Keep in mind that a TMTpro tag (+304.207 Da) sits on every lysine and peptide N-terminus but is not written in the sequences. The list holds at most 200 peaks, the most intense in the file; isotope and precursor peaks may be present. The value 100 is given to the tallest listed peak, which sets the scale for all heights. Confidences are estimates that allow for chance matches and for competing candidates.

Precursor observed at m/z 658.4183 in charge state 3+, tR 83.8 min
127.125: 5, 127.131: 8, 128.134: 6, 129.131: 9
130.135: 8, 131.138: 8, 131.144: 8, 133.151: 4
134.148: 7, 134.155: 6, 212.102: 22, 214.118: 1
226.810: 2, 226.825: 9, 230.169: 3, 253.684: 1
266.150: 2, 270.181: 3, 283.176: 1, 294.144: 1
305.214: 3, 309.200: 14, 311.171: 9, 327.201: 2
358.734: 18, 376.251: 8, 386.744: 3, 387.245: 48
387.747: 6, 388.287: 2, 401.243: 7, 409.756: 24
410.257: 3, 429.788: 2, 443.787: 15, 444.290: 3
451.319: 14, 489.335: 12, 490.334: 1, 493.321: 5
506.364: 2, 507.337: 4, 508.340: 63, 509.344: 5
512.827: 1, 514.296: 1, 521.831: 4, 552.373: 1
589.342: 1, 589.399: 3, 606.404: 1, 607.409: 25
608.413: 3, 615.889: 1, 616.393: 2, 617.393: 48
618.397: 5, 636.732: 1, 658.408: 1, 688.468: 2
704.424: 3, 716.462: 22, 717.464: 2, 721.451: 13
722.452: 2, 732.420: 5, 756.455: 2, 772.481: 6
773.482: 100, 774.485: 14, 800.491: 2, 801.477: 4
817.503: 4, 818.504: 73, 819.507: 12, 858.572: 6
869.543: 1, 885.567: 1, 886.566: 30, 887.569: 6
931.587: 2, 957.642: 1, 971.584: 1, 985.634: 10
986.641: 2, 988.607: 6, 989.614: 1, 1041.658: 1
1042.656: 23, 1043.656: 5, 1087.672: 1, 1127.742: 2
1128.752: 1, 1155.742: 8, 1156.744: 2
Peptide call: ALQVGIVGLPNVGK (confident)
Monoisotopic mass: 1972.2330 Da; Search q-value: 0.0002; Protein match: Ribosome-binding ATPase YchF (ychF, Q6MJR2); Order not fixed by the main ion series: none
Ion assignments: 127.125 reporter; 127.131 reporter; 128.134 reporter; 129.131 reporter; 130.135 reporter; 131.138 reporter; 131.144 reporter; 133.151 reporter; 134.148 reporter; 134.155 reporter; 212.102 int PN; 214.118 int NV; 270.181 int VGI; 305.214 whole tag; 311.171 int PNV; 327.201 int GIVG; 376.251 b1; 401.243 y5-NH3++; 409.756 y5++; 410.257 y5++ iso1; 451.319 y1; 489.335 b2; 490.334 b2 iso1; 508.340 y2; 509.344 y2 iso1; 589.399 a3; 607.409 y3; 608.413 y3 iso1; 617.393 b3; 618.397 b3 iso1; 688.468 a4; 704.424 y4-NH3; 716.462 b4; 717.464 b4 iso1; 721.451 y4; 722.452 y4 iso1; 756.455 b5-NH3; 773.482 b5; 774.485 b5 iso1; 801.477 y5-NH3; 818.504 y5; 819.507 y5 iso1; 858.572 a6; 869.543 b6-NH3; 886.566 b6; 887.569 b6 iso1; 931.587 y6; 957.642 a7; 971.584 y7-NH3; 985.634 b7; 986.641 b7 iso1; 988.607 y7; 989.614 y7 iso1; 1042.656 b8; 1043.656 b8 iso1; 1087.672 y8; 1127.742 a9; 1128.752 a9 iso1; 1155.742 b9; 1156.744 b9 iso1

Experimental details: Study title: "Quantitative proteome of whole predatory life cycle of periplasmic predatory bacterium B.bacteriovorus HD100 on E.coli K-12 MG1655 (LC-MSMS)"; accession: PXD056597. The sample was sourced from Bdellovibrio bacteriovorus HD100. Recorded for this sample: strain: HD100 and K-12 MG1655; material: cell pellet; genotype: wild type; medium: Ca/HEPES buffer. Protease: trypsin. These spectra were measured on Orbitrap Fusion Lumos.